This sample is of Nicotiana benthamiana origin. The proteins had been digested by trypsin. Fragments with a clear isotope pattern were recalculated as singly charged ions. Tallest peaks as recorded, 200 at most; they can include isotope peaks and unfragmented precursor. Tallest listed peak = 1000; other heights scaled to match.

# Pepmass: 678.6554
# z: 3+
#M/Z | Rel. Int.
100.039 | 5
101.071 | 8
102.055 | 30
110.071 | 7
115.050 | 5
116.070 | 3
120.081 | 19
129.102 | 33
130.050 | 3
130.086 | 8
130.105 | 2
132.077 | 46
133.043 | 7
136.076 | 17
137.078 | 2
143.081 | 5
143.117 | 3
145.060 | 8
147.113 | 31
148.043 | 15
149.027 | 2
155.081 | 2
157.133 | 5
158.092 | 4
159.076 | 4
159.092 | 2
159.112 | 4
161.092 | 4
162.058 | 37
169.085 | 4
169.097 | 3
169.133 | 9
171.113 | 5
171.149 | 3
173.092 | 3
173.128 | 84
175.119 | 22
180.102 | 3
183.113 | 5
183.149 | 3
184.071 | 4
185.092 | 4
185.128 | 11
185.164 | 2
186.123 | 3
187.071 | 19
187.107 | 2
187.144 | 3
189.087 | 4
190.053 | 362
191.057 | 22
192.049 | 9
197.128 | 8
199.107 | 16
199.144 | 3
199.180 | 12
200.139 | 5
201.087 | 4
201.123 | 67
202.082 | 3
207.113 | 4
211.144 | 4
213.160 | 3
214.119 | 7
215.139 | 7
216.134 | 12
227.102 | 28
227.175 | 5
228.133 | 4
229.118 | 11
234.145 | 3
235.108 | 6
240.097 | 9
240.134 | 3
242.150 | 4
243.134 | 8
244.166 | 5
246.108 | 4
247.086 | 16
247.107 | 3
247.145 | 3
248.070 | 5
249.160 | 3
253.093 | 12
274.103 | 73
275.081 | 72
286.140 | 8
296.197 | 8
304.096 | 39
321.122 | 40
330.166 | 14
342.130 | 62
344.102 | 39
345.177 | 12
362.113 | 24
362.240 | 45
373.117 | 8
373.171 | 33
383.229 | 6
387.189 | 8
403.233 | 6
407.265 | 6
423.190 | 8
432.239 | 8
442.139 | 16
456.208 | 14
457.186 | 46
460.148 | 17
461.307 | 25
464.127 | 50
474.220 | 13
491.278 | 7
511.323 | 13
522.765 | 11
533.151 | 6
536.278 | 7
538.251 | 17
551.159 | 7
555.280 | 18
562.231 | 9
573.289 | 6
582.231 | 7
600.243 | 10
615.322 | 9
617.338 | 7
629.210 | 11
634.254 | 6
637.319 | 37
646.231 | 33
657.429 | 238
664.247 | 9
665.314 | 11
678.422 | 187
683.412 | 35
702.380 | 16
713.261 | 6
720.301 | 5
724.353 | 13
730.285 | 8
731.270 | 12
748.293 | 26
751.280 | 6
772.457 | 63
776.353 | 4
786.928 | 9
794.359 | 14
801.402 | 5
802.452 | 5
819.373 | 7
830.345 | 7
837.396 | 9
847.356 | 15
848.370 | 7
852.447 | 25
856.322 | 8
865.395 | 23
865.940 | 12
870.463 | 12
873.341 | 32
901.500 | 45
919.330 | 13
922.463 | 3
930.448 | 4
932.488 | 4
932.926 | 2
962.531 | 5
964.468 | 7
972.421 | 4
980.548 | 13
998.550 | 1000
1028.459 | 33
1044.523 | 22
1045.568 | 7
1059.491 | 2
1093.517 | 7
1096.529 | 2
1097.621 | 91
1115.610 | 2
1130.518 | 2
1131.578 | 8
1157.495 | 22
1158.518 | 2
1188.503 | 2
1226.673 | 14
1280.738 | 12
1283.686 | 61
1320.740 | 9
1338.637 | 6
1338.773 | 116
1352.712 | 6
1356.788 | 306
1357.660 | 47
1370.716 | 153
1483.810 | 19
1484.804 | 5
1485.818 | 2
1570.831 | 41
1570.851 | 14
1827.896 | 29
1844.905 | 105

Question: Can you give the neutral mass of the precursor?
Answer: Mass (neutral) 2032.944 Da, computed as (m/z − 1.00728) × 3.

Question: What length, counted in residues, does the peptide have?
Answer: Length: 18 residues.

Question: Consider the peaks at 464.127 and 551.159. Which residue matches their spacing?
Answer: The gap equals 87.032 and corresponds to serine (S), which has a residue mass of 87.032.

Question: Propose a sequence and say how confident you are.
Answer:
#1 (ac)-M(ox)NC(cam)SISGEVPEDPVVSKK	0.99

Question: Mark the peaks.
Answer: y9 (998.550); b1 (190.053); y6 (657.429); y13 (1370.716); y17 (1844.905); y10 (1097.621); int(SI-28) (173.128); int(SGE) (274.103); int(NC(cam)) (275.081); int(SI) (201.123); y7 (772.457); int(PED) (342.130); y12 (1283.686); b3 (464.127); y8 (901.500); y3 (362.240); y15 (1570.831); b2 (304.096); int(NC(cam)S-18) (344.102); a1 (162.058); int(PEDPVV) (637.319); y1-18 (129.102); b5-18 (646.231); int(SGEV) (373.171); b8-64 (873.341); y1 (147.113); immonium E (102.055); int(PE) (227.102); y4 (461.307); int(NC(cam)S) (362.113); b1 13C (191.057); y14 (1483.810); int(GE) (187.071); int(PEDPV) (538.251); int(NC(cam)-28) (247.086); int(PE-28) (199.107); y11 (1226.673); int(PVVSK) (511.323); y9-18 (980.548); b8-18 (919.330); int(SK) (216.134); int(SISG) (345.177); y16(2+) (865.940); int(EV) (229.118); b5-64 (600.243); b5 (664.247); int(VP-28) (169.133); b2-64 (240.097); y1-17 (130.086); int(SG) (145.060); int(PVV) (296.197); int(VP) (197.128); int(GEV) (286.140); int(ISGE) (387.189); b4 (551.159); immonium C(cam) (133.043); b4-18 (533.151); int(PVVS) (383.229); b6 (751.280); y13-18 (1352.712); int(C(cam)S) (248.070); y14 13C (1484.804); int(SI-18) (183.113); int(GE-28) (159.076); int(VS-28) (159.112); int(VV-28) (171.149); int(VV) (199.144); int(VS-18) (169.097); int(VS) (187.107); y1-18 13C (130.105); y14 13C2 (1485.818)

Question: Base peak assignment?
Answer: At m/z 998.550: y9, corresponding to the last 9 residues (PEDPVVSKK), charge 1+.

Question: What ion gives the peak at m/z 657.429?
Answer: m/z 657.429 is identified as y6, representing the last 6 residues (PVVSKK), charge 1+.